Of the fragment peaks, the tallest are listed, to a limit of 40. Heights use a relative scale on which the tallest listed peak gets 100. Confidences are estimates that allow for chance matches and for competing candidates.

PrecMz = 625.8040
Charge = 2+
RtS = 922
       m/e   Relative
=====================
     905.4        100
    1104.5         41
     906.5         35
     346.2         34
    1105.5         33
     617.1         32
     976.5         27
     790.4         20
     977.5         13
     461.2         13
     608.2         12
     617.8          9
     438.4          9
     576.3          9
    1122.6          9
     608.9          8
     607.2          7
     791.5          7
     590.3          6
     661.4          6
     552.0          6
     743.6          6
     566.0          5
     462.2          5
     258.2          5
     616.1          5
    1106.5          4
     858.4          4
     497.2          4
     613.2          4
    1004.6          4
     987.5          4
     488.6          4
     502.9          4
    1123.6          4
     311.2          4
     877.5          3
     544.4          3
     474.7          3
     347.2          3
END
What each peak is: 346.2 is y3, 461.2 is y4, 590.3 is y5, 438.4 is y7++, 1004.6 is y8, 502.9 is y8++, 576.3 is y9++, 661.4 is b5, 790.4 is b6, 905.4 is b7, 976.5 is b8, 1104.5 is b9, 258.2 is y2-NH3, 858.4 is y7-NH3, 987.5 is y8-NH3, 877.5 is a7, 617.1 is parent-H2O++, 617.8 is parent-NH3++, 462.2 is y4 isotope, 791.5 is b6 isotope, 906.5 is b7 isotope, 977.5 is b8 isotope, 1105.5 is b9 isotope
Suggested sequence: VFEREEDAQK (confidence 99%)
Elemental formula: C53H83N15O20; Theoretical neutral mass: 1249.5939 Da; Precursor mass error: -0.3 ppm; Matched intensity: 82%; Precursor neutral mass: 1249.593 Da; Order not fixed by the main ion series: R4-E5

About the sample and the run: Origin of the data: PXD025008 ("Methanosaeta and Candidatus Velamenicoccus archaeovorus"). Digestion: trypsin. The measurements used LTQ Orbitrap Velos as the mass spectrometer and CID for fragmentation. Fragment tolerance: 0.5 m/z.